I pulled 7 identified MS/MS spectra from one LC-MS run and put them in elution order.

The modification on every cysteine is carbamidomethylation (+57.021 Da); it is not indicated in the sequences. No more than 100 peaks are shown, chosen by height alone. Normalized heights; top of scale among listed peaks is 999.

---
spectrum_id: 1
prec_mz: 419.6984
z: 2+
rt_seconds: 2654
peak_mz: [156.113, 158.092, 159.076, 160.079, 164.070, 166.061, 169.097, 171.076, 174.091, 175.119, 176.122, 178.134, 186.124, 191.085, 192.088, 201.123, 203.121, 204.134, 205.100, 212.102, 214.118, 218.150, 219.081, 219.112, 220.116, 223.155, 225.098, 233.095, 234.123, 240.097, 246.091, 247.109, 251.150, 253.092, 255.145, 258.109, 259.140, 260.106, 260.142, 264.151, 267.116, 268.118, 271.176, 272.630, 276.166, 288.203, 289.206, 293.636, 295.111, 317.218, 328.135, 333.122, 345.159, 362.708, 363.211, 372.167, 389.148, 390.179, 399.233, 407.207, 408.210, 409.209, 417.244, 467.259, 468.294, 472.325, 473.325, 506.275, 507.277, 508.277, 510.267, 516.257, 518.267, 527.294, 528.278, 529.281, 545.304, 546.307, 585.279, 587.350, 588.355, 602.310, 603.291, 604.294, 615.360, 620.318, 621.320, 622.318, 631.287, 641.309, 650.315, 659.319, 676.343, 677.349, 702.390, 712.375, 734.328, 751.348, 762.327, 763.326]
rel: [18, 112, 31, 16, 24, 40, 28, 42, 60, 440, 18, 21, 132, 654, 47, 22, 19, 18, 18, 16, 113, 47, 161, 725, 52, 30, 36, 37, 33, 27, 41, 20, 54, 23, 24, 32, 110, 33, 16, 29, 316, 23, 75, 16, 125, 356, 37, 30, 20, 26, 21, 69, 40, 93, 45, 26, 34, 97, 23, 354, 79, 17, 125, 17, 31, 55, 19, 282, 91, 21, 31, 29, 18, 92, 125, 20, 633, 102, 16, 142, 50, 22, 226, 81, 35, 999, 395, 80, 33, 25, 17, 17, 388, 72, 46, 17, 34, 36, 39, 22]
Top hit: SMNVMTR
Chance of being right: 99%
Species: Ruegeria pomeroyi
Labelled peaks: y1-NH3+ = 158.092, y1+ = 175.119, y1+ 13C = 176.122, int. NV-CO = 186.124, a2+ = 191.085, a2+ 13C = 192.088, int. MT-CO = 205.100, int. NV = 214.118, b2+ = 219.081, int. MT = 233.095, int. MN = 246.091, y2-NH3+ = 259.140, y2-NH3+ 13C = 260.142, y2+ = 276.166, b3+ = 333.122, int. MNV = 345.159, y3-NH3+ = 390.179, y3+ = 407.207, y3+ 13C = 408.210, y3+ 13C2 = 409.209, y4+ = 506.275, y4+ 13C = 507.277, y4+ 13C2 = 508.277, y5-H2O+ = 602.310, y5-NH3+ = 603.291, y5-NH3+ 13C = 604.294, y5+ = 620.318, y5+ 13C = 621.320, y5+ 13C2 = 622.318, y6-NH3+ = 734.328

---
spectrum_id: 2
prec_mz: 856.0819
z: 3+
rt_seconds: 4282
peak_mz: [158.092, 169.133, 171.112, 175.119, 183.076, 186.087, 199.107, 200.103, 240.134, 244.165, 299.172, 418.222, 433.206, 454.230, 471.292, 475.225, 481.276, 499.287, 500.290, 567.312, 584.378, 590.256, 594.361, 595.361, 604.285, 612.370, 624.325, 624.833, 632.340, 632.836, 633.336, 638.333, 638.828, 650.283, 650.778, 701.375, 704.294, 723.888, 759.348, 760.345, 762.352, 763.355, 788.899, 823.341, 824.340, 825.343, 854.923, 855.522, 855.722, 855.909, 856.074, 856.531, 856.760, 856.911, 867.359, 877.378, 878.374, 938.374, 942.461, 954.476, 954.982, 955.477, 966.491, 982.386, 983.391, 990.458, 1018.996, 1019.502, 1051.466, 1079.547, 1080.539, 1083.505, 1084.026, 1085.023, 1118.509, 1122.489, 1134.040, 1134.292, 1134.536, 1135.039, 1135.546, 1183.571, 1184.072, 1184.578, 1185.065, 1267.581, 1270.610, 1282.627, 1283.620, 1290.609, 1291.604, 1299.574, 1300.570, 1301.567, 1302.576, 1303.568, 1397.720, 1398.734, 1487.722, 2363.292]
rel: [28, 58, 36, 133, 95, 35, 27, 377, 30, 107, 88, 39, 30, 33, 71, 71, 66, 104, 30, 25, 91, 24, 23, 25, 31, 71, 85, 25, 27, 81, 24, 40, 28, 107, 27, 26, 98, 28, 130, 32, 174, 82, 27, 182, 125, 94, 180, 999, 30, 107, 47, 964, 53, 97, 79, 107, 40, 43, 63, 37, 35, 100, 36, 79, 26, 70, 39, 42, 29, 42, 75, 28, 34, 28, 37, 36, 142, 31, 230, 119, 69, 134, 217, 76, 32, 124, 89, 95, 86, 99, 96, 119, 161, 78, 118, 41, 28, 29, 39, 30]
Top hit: AQVTEEGARHPVTAQLDSAGEWGR picked at isotope +1
Chance of being right: 90%
Labelled peaks: y1-NH3+ = 158.092, y1+ = 175.119, b2-NH3+ = 183.076, b2+ = 200.103, b3+ = 299.172, y3+ = 418.222, y5+ = 604.285, b12++ = 638.333, y7+ = 762.352, y7+ 13C = 763.355, y8+ = 877.378, y8+ 13C = 878.374, b9+ = 942.461, y18++ = 954.476, y18++ 13C = 954.982, y9+ = 990.458, y19++ = 1018.996, y19++ 13C = 1019.502, y20++ = 1083.505, y10+ = 1118.509, y21++ = 1134.040, y21++ 13C = 1134.536, y21++ 13C2 = 1135.039, y21++ 13C3 = 1135.546, y22++ = 1183.571, y22++ 13C = 1184.072, y22++ 13C2 = 1184.578, y12+ = 1290.609, y12+ 13C = 1291.604

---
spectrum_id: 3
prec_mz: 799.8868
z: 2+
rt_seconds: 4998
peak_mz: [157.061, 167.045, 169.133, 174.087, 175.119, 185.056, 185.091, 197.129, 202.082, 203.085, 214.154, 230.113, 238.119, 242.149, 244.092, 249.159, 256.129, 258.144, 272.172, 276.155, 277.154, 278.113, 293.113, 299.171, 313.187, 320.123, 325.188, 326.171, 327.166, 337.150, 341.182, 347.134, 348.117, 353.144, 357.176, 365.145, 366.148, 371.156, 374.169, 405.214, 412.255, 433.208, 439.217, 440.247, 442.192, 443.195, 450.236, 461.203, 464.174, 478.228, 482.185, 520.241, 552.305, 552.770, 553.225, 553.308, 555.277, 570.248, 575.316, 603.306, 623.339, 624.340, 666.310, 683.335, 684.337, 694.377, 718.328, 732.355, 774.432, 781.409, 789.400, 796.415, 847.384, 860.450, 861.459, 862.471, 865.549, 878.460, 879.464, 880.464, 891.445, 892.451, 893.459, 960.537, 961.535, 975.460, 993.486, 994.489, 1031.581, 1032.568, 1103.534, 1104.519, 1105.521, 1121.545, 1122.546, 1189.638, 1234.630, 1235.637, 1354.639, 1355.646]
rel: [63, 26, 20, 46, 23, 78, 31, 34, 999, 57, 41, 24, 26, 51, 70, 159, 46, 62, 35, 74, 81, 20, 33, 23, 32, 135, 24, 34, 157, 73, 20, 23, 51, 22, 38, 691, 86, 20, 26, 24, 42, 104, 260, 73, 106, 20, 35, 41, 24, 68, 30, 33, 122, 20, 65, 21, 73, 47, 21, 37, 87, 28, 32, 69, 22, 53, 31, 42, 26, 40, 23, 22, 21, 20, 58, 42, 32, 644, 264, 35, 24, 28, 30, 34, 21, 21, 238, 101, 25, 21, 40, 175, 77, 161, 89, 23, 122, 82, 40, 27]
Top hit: SNYLQDPSAAIYEK
Chance of being right: 99%
Species: Ruegeria pomeroyi
Labelled peaks: a2+ = 174.087, b2-NH3+ = 185.056, int. PS = 185.091, b2+ = 202.082, b2+ 13C = 203.085, int. LQ-CO = 214.154, int. SAA = 230.113, int. PSA-H2O = 238.119, int. LQ = 242.149, int. QD = 244.092, int. YL-CO = 249.159, int. PSA = 256.129, y2-H2O+ = 258.144, y2+ = 276.155, int. YL = 277.154, int. NY = 278.113, int. YE = 293.113, int. PSAA = 327.166, a3+ = 337.150, b3-H2O+ = 347.134, b3-NH3+ = 348.117, int. LQD = 357.176, b3+ = 365.145, b3+ 13C = 366.148, int. DPSA = 371.156, int. YLQ = 405.214, y3+ = 439.217, int. PSAAI = 440.247, a4+ = 450.236, b4-NH3+ = 461.203, b4+ = 478.228, int. YLQD = 520.241, y4+ = 552.305, y4+ 13C = 553.308, y5+ = 623.339, y5+ 13C = 624.340, y6+ = 694.377, y7+ = 781.409, y8-H2O+ = 860.450, y8+ = 878.460, y8+ 13C = 879.464, y8+ 13C2 = 880.464, y9+ = 993.486, y9+ 13C = 994.489, y10-H2O+ = 1103.534, y10-NH3+ = 1104.519, y10-NH3+ 13C = 1105.521, y10+ = 1121.545, y10+ 13C = 1122.546, y11+ = 1234.630, y11+ 13C = 1235.637

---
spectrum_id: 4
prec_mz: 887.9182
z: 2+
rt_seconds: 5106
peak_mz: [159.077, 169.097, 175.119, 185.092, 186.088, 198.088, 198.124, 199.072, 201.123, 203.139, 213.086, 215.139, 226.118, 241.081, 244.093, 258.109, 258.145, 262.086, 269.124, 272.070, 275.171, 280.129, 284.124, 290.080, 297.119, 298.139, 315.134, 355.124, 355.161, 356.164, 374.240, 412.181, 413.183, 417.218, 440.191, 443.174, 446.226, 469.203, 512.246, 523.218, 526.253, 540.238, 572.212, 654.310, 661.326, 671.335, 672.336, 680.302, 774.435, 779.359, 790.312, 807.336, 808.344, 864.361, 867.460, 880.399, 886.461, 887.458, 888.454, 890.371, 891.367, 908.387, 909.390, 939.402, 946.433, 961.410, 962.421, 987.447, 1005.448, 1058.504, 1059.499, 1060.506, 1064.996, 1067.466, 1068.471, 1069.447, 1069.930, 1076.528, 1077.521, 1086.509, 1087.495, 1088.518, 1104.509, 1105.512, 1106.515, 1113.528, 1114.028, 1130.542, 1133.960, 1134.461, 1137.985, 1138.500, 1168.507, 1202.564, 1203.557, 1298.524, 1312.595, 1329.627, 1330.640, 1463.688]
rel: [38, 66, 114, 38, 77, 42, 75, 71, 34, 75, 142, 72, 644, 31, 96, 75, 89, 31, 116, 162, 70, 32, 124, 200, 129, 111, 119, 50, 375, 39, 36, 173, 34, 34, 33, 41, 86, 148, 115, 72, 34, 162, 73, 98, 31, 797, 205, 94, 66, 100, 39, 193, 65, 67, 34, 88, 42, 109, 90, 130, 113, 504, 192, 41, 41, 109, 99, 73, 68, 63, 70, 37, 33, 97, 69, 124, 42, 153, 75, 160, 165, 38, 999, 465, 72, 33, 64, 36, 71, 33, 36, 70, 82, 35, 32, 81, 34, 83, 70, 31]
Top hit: TGYSFNHTPVPQEGGAL
Chance of being right: 90%
Species: Ruegeria pomeroyi
Labelled peaks: b2+ = 159.077, int. GGA = 186.088, y2+ = 203.139, int. EGG = 244.093, int. PQE = 355.161, int. PQE 13C = 356.164, int. PQEG = 412.181, int. PQEG 13C = 413.183, y5+ = 446.226, int. PQEGG = 469.203, int. PQEGGA = 540.238, y7-NH3+ = 654.310, y7+ = 671.335, y7+ 13C = 672.336, b7-NH3+ = 790.312, b7+ = 807.336, b7+ 13C = 808.344, y9+ = 867.460, a8+ = 880.399, b8-H2O+ = 890.371, b8-H2O+ 13C = 891.367, b8+ = 908.387, b8+ 13C = 909.390, b9-H2O+ = 987.447, b9+ = 1005.448, b10-H2O+ = 1086.509, b10-NH3+ = 1087.495, b10+ = 1104.509, b10+ 13C = 1105.512, b10+ 13C2 = 1106.515, y12-NH3+ = 1202.564, y12-NH3+ 13C = 1203.557, b12-NH3+ = 1312.595, b12+ = 1329.627, b12+ 13C = 1330.640

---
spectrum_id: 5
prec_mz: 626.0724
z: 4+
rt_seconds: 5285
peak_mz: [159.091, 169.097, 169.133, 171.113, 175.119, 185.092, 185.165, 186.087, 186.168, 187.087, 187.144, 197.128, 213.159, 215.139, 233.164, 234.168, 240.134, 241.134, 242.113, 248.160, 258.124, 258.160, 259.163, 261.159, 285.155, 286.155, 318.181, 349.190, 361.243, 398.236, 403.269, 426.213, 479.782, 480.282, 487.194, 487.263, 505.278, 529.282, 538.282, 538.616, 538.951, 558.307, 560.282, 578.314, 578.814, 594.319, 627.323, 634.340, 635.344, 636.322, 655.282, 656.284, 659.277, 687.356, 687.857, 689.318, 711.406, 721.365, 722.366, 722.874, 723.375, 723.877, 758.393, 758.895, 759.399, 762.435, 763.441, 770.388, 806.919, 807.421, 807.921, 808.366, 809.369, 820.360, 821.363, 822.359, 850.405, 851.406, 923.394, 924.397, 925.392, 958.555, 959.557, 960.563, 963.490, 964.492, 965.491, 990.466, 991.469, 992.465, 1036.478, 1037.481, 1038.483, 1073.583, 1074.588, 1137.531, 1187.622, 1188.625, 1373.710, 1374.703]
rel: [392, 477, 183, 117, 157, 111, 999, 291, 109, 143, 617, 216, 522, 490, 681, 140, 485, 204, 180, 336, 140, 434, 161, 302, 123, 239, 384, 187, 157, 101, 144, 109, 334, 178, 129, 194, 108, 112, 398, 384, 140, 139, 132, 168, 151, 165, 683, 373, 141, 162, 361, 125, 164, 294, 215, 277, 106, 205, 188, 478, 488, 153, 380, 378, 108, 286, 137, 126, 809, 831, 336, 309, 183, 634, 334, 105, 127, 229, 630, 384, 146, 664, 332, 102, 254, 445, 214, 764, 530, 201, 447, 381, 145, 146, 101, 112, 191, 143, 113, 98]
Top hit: IVANMTGTTPAAWNDPVKGSELTK
Chance of being right: 99%
Species: Ruegeria pomeroyi
Labelled peaks: immonium W = 159.091, a2+ = 185.165, a2+ 13C = 186.168, b2+ = 213.159, int. PAA = 240.134, y2+ = 248.160, int. VAN = 285.155, y3+ = 361.243, b4+ = 398.236, int. PAAW = 426.213, y9++ = 479.782, y9++ 13C = 480.282, int. AWND = 487.194, b5+ = 529.282, y15+++ = 538.282, y15+++ 13C = 538.616, y15+++ 13C2 = 538.951, y11++ = 594.319, y6+ = 634.340, y6+ 13C = 635.344, int. PAAWND = 655.282, int. PAAWND 13C = 656.284, y13++ = 722.874, y13++ 13C = 723.375, y13++ 13C2 = 723.877, y14++ = 758.393, y14++ 13C = 758.895, y14++ 13C2 = 759.399, y7+ = 762.435, y7+ 13C = 763.441, b8-H2O+ = 770.388, y15++ = 806.919, y15++ 13C = 807.421, y15++ 13C2 = 807.921, y9+ = 958.555, y9+ 13C = 959.557, y9+ 13C2 = 960.563, y10+ = 1073.583, y10+ 13C = 1074.588, y11+ = 1187.622, y11+ 13C = 1188.625, y12+ = 1373.710, y12+ 13C = 1374.703
Likely co-fragmented peptide: LTIDGDMGVAMK, charge 2, m/z 625.81; its peaks: b2+ = 215.139, y3+ = 349.190, y5+ = 505.278, y6+ = 636.322, y8+ = 808.366, y9+ = 923.394, y10+ = 1036.478, y11+ = 1137.531

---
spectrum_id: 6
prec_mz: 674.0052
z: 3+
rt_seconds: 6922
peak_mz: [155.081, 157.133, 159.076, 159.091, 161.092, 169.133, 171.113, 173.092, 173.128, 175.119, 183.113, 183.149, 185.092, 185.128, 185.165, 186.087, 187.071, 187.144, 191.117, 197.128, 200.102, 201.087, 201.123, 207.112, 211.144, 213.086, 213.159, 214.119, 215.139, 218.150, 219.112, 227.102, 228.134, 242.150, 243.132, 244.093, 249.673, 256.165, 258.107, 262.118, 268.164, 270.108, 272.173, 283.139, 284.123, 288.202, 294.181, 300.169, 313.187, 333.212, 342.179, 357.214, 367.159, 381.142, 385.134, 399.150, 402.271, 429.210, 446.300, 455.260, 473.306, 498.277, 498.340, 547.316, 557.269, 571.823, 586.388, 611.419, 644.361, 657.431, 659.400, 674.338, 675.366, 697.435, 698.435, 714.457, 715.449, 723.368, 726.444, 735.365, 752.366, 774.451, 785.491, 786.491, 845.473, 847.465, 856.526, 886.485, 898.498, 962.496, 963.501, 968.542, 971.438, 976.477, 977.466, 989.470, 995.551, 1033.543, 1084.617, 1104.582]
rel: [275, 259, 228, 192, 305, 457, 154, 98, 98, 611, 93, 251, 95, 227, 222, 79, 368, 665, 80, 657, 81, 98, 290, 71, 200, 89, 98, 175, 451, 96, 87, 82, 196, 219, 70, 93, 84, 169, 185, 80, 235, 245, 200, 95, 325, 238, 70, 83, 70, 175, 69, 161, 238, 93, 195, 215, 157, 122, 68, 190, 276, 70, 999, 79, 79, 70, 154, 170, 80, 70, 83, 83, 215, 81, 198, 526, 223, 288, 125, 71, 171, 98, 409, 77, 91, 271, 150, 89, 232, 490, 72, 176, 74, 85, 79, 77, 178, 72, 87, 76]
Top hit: EGETFNVNGDTAAGAIAAALK
Chance of being right: 90%
Species: Ruegeria pomeroyi
Labelled peaks: a2+ = 159.076, b2+ = 187.071, b4-H2O+ = 399.150, y4+ = 402.271, y5+ = 473.306, y6+ = 586.388, y7+ = 657.431, y8-NH3+ = 697.435, y8+ = 714.457, y9+ = 785.491, y9+ 13C = 786.491, y10+ = 856.526

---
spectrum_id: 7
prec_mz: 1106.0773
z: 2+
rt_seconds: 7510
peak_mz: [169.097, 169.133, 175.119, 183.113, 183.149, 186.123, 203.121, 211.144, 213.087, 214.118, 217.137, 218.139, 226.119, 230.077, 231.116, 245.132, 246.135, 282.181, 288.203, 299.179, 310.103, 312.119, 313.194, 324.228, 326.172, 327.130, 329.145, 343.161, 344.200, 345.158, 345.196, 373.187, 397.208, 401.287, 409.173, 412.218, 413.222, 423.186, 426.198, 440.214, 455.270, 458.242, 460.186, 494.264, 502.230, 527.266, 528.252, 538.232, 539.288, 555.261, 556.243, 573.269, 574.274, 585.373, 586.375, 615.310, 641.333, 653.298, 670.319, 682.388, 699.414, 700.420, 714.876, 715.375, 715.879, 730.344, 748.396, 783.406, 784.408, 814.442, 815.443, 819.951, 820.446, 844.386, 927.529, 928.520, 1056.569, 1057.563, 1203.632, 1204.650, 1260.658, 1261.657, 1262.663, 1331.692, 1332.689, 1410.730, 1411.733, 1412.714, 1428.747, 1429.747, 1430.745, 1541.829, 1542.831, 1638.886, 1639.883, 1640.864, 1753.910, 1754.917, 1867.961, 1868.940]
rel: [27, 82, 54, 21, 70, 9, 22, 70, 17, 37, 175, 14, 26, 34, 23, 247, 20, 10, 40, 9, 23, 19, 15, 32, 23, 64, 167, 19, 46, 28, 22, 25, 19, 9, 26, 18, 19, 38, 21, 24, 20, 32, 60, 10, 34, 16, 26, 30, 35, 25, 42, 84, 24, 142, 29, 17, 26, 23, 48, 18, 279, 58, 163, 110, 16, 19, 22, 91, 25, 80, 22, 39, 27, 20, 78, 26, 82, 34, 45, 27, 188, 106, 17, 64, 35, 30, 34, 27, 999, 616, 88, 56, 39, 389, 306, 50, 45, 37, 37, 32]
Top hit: LMVNDPLPAGFEIDNPSLLR
Chance of being right: 99%
Species: Ruegeria pomeroyi
Labelled peaks: int. PA = 169.097, y1+ = 175.119, int. PL-CO = 183.149, int. VN-CO = 186.123, int. MV-CO = 203.121, int. PL = 211.144, int. DP = 213.087, int. VN = 214.118, a2+ = 217.137, a2+ 13C = 218.139, int. PAG = 226.119, int. ND = 230.077, int. MV = 231.116, b2+ = 245.132, b2+ 13C = 246.135, int. LPA = 282.181, y2+ = 288.203, int. DPL = 326.172, int. NDP = 327.130, int. VND = 329.145, int. IDN = 343.161, b3+ = 344.200, int. MVN = 345.158, int. PAGF = 373.187, y3+ = 401.287, int. NPSL = 412.218, int. VNDP = 426.198, int. NDPL = 440.214, b4+ = 458.242, int. MVND = 460.186, int. PAGFE = 502.230, b5-H2O+ = 555.261, b5-NH3+ = 556.243, b5+ = 573.269, b5+ 13C = 574.274, y5+ = 585.373, y5+ 13C = 586.375, int. PAGFEI = 615.310, b6-NH3+ = 653.298, b6+ = 670.319, y6-NH3+ = 682.388, y6+ = 699.414, y6+ 13C = 700.420, y13++ = 714.876, y13++ 13C = 715.375, y13++ 13C2 = 715.879, b7+ = 783.406, b7+ 13C = 784.408, y7+ = 814.442, y7+ 13C = 815.443, y15++ = 819.951, y15++ 13C = 820.446, y8+ = 927.529, y9+ = 1056.569, y9+ 13C = 1057.563, y10+ = 1203.632, y11+ = 1260.658, y11+ 13C = 1261.657, y11+ 13C2 = 1262.663, y12+ = 1331.692, y12+ 13C = 1332.689, y13-H2O+ = 1410.730, y13-H2O+ 13C = 1411.733, y13+ = 1428.747, y13+ 13C = 1429.747, y13+ 13C2 = 1430.745, y14+ = 1541.829, y14+ 13C = 1542.831, y15+ = 1638.886, y15+ 13C = 1639.883, y16+ = 1753.910, y16+ 13C = 1754.917, y17+ = 1867.961

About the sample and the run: The study covers Alteromonas macleodii and Ruegeria pomeroyi DSS-3. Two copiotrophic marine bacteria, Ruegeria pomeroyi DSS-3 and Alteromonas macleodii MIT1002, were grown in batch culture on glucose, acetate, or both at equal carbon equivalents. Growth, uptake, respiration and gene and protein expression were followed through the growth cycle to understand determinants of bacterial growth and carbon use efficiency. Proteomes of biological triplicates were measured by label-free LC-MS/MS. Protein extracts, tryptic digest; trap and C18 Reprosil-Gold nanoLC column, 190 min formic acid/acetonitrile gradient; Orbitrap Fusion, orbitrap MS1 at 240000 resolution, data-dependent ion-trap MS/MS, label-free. Recorded for this sample: strain: DSS-3; material: cells; medium: acetate. Protease for the digest: trypsin. Run on Orbitrap Fusion.